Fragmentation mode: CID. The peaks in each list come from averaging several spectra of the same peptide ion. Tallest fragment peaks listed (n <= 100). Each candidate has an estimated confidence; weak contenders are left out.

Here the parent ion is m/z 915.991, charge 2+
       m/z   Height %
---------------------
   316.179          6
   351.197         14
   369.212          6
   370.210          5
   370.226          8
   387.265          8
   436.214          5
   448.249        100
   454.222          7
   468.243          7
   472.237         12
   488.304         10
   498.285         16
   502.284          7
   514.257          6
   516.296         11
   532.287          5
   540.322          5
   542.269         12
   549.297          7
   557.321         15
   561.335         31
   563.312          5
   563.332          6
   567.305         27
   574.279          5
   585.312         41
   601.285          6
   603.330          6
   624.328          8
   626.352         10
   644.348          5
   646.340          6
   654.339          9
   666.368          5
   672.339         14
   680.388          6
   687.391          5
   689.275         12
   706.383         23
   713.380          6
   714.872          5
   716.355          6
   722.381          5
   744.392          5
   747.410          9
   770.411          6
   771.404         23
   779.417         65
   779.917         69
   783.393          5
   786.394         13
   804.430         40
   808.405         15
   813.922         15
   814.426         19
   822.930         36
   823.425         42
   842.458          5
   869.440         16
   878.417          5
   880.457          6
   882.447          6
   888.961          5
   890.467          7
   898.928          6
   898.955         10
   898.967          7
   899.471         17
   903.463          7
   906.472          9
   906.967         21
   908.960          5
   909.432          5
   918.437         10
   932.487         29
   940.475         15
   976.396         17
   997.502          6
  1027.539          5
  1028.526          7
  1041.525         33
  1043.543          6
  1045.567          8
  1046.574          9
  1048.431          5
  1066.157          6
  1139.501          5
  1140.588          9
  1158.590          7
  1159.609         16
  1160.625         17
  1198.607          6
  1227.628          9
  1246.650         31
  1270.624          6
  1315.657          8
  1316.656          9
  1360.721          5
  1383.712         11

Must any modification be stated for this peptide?
Modifications to report: none.

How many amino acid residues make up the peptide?
Length: 17 residues.

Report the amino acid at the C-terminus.
Residue: lysine (K).

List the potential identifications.
#1 VSSPTISNIQGWLPGFK (near certain)

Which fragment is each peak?
- 448.249: y4
- 779.917: y14²⁺ M+1
- 779.417: y14²⁺
- 823.425: y15²⁺ M+1
- 585.312: b6
- 804.430: y7
- 822.930: y15²⁺
- 1246.650: y11
- 561.335: y5
- 932.487: y8
- 567.305: b6-H2O
- 906.967: prec-H2O²⁺
- 814.426: y15-NH3²⁺
- 1160.625: y10 M+1
- 899.471: b9
- 1159.609: y10
- 557.321: a6
- 813.922: y15-H2O²⁺
- 672.339: b7
- 351.197: y3
- 786.394: b8
- 472.237: b5
- 1383.712: b13
- 626.352: int PTISNI
- 747.410: y6
- 1046.574: y9 M+1
- 654.339: b7-H2O
- 1045.567: y9
- 454.222: b5-H2O
- 1270.624: b12
- 882.447: b9-NH3
- 770.411: y14-H2O²⁺
- 722.381: y13-NH3²⁺
- 1027.539: b10
- 644.348: a7

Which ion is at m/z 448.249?
The ion observed at m/z 448.249 is y4. It represents the last 4 residues (PGFK), charge 1+.

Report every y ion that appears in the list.
y3, y4, y5, y6, y7, y8, y9, y10, y11, y14 and y15.

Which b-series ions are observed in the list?
b5, b6, b7, b8, b9, b10, b12 and b13.